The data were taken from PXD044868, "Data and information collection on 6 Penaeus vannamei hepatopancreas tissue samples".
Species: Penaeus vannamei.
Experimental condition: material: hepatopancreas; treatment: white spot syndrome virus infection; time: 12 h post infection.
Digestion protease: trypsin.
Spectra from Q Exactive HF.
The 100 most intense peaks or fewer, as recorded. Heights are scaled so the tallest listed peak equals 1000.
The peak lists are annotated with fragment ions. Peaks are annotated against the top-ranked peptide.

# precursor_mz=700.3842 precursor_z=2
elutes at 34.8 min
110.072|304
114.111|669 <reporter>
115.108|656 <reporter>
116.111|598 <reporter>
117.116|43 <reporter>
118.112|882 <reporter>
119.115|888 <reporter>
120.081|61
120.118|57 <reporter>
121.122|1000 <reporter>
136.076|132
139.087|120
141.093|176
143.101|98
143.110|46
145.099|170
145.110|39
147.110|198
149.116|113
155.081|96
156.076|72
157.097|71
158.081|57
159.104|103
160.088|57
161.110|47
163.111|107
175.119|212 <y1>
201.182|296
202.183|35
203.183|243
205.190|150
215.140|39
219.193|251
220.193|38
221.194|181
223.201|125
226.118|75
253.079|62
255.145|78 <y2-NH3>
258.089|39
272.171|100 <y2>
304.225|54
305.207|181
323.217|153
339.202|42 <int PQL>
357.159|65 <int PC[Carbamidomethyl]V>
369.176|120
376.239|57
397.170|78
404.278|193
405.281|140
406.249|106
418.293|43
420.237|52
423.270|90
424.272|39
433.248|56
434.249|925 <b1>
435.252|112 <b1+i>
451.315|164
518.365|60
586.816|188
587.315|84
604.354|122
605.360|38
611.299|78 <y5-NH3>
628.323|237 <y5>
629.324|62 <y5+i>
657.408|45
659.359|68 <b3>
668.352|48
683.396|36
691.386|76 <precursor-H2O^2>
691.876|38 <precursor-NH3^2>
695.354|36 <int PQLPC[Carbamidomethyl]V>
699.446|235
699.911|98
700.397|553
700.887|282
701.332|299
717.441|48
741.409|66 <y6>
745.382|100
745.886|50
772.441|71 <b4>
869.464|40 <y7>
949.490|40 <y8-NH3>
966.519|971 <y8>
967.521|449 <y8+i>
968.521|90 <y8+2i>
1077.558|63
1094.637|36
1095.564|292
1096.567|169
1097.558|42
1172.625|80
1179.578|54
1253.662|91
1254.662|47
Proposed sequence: [iTRAQ8plex]-EPQLPC[Carbamidomethyl]VPR
P(correct): 99%
Modifications: an iTRAQ 8-plex tag on the N-terminus and carbamidomethylation on C6; Chemical formula: C54[13C]7H102N17[15N]O17S; Error: -4.1 ppm; Intensity explained: 51%; Bond coverage: 6 of 8; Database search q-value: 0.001; Precursor neutral mass: 1398.754 Da; Specificity: one end was not made by the enzyme